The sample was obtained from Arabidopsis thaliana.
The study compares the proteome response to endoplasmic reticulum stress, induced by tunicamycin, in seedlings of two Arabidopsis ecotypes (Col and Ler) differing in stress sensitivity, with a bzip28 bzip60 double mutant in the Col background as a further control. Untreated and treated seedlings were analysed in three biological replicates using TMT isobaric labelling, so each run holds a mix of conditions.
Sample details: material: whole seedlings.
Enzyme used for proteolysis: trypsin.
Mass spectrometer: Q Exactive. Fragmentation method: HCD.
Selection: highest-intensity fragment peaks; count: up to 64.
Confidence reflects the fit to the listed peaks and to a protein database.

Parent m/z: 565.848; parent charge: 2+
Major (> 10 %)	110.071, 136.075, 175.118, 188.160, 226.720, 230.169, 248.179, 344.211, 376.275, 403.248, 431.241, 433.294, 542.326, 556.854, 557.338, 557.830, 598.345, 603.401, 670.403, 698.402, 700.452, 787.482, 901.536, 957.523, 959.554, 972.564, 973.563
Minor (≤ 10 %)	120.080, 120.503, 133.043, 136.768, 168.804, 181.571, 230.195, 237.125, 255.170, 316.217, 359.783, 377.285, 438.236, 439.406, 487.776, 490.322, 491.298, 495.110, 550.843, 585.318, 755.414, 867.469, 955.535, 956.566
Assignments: 376.275 -> y1 +K[TMT6plex], 433.294 -> y2 +G, 603.401 -> y4 +GL, 700.452 -> y5 +P, 787.482 -> y6 +S, 344.211 -> b1 +[TMT6plex]-N, 431.241 -> b2 +S, 585.318 -> b4 +PG, 698.402 -> b5 +L, 755.414 -> b6 +G, 316.217 -> a1, 403.248 -> a2, 670.403 -> a5, 557.338 -> parent-NH3++, 230.169 -> intact tag, 557.830 -> parent-NH3++ M+1
Candidate peptides:
1. [TMT6plex]-NSPGLGK[TMT6plex] (0.99)
PTMs: a TMT 6/10/11-plex tag on the N-terminus and a TMT 6/10/11-plex tag on K7; Calculated monoisotopic mass: 1129.6861 Da; Intensity explained: 49%; Cleavages seen: 6 of 6